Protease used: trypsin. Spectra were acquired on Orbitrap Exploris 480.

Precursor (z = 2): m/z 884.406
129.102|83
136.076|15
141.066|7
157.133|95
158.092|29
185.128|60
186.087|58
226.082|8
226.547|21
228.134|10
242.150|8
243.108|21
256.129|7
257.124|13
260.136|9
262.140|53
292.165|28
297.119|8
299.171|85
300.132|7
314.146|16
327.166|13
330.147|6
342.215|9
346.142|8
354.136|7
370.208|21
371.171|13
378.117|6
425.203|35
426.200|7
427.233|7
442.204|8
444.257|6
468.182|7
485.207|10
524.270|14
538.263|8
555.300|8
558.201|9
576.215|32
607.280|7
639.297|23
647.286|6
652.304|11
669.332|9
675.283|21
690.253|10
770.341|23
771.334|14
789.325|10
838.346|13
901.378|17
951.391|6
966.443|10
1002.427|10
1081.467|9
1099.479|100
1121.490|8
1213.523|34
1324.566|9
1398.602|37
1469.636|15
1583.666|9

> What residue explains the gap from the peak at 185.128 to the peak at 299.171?
The interval measures 114.043 and matches asparagine (N), residue mass 114.043.

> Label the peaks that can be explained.
262.140 y2 +KD | 425.203 y3 +Y | 524.270 y4 +V | 639.297 y5 +D | 770.341 y6 +M | 901.378 y7 +M | 1002.427 y8 +T | 1099.479 y9 +P | 1213.523 y10 +N | 1398.602 y12 +GQ | 1469.636 y13 +A | 185.128 b2 +AI | 299.171 b3 +N | 370.208 b4 +A | 427.233 b5 +G | 669.332 b7 +QN | 1081.467 y9-H2O | 1324.566 y11-NH3 | 538.263 b6-NH3 | 652.304 b7-NH3 | 157.133 a2 | 342.215 a4 | 158.092 NA-CO internal | 186.087 NA internal | 228.134 IN internal | 243.108 QN internal | 257.124 AGQ internal | 292.165 YK internal | 300.132 GQN internal | 330.147 PTM internal | 346.142 MDV internal | 378.117 MMD internal | 576.215 PTMMD internal | 675.283 PTMMDV internal | 136.076 immonium Y

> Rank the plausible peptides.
{"AINAGQNPTMMDVYKD": 0.99}

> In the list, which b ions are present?
b2, b3, b4, b5 and b7.

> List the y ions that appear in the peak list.
y2, y3, y4, y5, y6, y7, y8, y9, y10, y12 and y13.